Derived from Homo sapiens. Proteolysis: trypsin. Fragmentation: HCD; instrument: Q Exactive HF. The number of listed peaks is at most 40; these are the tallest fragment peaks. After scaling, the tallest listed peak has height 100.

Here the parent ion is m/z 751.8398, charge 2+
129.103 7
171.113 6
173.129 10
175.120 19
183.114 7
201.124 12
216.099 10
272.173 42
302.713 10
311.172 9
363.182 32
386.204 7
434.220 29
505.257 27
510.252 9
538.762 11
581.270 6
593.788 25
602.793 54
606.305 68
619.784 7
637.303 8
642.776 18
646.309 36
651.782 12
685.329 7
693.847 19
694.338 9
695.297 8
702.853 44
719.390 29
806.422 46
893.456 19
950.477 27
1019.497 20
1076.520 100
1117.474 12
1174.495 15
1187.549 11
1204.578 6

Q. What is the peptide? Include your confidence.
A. LSQGS[Phospho]GSSITAAGMR
ID confidence: high

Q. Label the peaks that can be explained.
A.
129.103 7 n/a
171.113 6 n/a
173.129 10 a2
175.120 19 y1
183.114 7 b2-H2O
201.124 12 b2
216.099 10 internal SQ
272.173 42 n/a
302.713 10 n/a
311.172 9 b3-H2O
363.182 32 y3
386.204 7 b4
434.220 29 y4
505.257 27 y5
510.252 9 y11-H3PO4++
538.762 11 y12-H3PO4++
581.270 6 n/a
593.788 25 n/a
602.793 54 y13-H3PO4++
606.305 68 y6
619.784 7 n/a
637.303 8 n/a
642.776 18 y13-H2O++
646.309 36 y14-H3PO4++
651.782 12 y13++
685.329 7 n/a
693.847 19 n/a
694.338 9 n/a
695.297 8 y14++
702.853 44 prec-H3PO4++
719.390 29 y7
806.422 46 y8
893.456 19 y9
950.477 27 y10
1019.497 20 y11-H3PO4
1076.520 100 y12-H3PO4
1117.474 12 y11
1174.495 15 y12
1187.549 11 n/a
1204.578 6 y13-H3PO4

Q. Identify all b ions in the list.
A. b2 and b4.